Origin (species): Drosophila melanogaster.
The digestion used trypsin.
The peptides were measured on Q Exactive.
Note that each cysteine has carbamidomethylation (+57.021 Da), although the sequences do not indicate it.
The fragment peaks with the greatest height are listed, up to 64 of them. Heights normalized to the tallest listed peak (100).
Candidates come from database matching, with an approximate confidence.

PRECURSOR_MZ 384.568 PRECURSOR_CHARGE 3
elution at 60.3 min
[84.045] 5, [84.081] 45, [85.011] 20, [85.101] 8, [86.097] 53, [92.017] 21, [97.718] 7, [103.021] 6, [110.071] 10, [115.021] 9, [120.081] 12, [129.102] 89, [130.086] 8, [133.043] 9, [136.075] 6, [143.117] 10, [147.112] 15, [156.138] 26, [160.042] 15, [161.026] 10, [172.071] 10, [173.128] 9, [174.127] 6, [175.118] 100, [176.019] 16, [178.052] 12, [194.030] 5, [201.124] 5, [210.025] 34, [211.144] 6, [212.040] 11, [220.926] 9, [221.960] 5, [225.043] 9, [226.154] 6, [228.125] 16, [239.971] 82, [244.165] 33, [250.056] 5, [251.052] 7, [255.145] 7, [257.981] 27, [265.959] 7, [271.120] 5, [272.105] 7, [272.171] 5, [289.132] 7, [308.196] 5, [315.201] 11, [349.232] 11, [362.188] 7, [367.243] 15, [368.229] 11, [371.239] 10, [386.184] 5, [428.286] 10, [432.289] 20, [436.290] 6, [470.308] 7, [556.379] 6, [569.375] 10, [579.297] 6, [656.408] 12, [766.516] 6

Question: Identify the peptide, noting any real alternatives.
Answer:
1. CKPPLKLAPK [90%]

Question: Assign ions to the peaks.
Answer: {"y1-H2O": 129.102, "immonium L/I": 86.097, "immonium K-NH3": 84.081, "y2": 244.165, "y8++": 432.289, "y1": 147.112, "y3": 315.201, "y4": 428.286, "a1": 133.043, "y1-NH3": 130.086, "b2": 289.132, "b2-NH3": 272.105, "int KPPL": 436.290, "y7": 766.516, "b5-NH3": 579.297, "y5": 556.379, "y2-H2O": 226.154, "b3": 386.184, "b2-H2O": 271.120, "int PPL": 308.196}

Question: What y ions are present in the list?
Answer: y1, y2, y3, y4, y5, y7 and y8.